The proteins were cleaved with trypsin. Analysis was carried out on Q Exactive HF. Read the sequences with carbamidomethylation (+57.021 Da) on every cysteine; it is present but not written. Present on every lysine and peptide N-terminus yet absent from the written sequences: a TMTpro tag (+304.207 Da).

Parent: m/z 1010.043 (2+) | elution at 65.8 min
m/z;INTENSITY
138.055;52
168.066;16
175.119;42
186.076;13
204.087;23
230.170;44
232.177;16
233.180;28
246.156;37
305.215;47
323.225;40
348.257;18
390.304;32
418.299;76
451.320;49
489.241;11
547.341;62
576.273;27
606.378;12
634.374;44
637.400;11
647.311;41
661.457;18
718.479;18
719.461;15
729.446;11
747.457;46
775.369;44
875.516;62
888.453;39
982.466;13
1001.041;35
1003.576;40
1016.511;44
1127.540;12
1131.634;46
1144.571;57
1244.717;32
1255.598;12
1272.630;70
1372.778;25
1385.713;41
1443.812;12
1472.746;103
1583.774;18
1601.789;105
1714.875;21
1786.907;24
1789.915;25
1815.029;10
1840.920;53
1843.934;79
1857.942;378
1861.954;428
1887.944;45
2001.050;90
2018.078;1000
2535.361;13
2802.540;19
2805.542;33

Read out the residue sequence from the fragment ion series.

From precursor m/z 1010.043 and charge 2+, the neutral mass comes to 2018.071 Da.

Series: y; read from: C-terminus; start: water plus a proton (19.018):
y1 175.119: +156.101 = R
y2 246.156: +71.037 = A
y4 489.241: +243.085 = a gap that fits D + Q, or E + N, or G + W (order open)
y5 576.273: +87.032 = S
y6 647.311: +71.038 = A
y7 775.369: +128.058 = Q
y8 888.453: +113.084 = L/I
y9 1016.511: +128.058 = Q
y10 1144.571: +128.060 = Q
y11 1272.630: +128.059 = Q
y12 1385.713: +113.083 = L/I
y13 1472.746: +87.033 = S
y14 1601.789: +129.043 = E
End of the y ladder to MH+: 417.29 = L/I with the terminal +304.21

From a start of one proton (1.007), the b ions read from the N-terminal end:
b1 418.299: +417.292 = L/I with the terminal +304.21
b2 547.341: +129.042 = E
b3 634.374: +87.033 = S
b4 747.457: +113.083 = L/I
b5 875.516: +128.059 = Q
b6 1003.576: +128.060 = Q
b7 1131.634: +128.058 = Q
b8 1244.717: +113.083 = L/I
b9 1372.778: +128.061 = Q
b10 1443.812: +71.034 = A

So far the sequence reads LESLQQQLQAS[243.085]AR, with masses in place of the unread parts. I and L are not distinguished.

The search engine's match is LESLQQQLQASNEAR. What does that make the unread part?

Gap 243.085 -> NE (243.086)
The peptide's calculated mass is 2018.072 Da.

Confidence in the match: very strong, 99%
Fragment assignments: 175.12 [y1], 246.16 [y2], 305.22 [intact tag], 390.30 [a1], 418.30 [b1], 489.24 [y4], 547.34 [b2], 576.27 [y5], 606.38 [a3], 634.37 [b3], 647.31 [y6], 719.46 [a4], 729.45 [b4-H2O], 747.46 [b4], 775.37 [y7], 875.52 [b5], 888.45 [y8], 1001.04 [parent-H2O²⁺], 1003.58 [b6], 1016.51 [y9], 1127.54 [y10-NH3], 1131.63 [b7], 1144.57 [y10], 1244.72 [b8], 1255.60 [y11-NH3], 1272.63 [y11], 1372.78 [b9], 1385.71 [y12], 1443.81 [b10], 1472.75 [y13], 1583.77 [y14-H2O], 1601.79 [y14]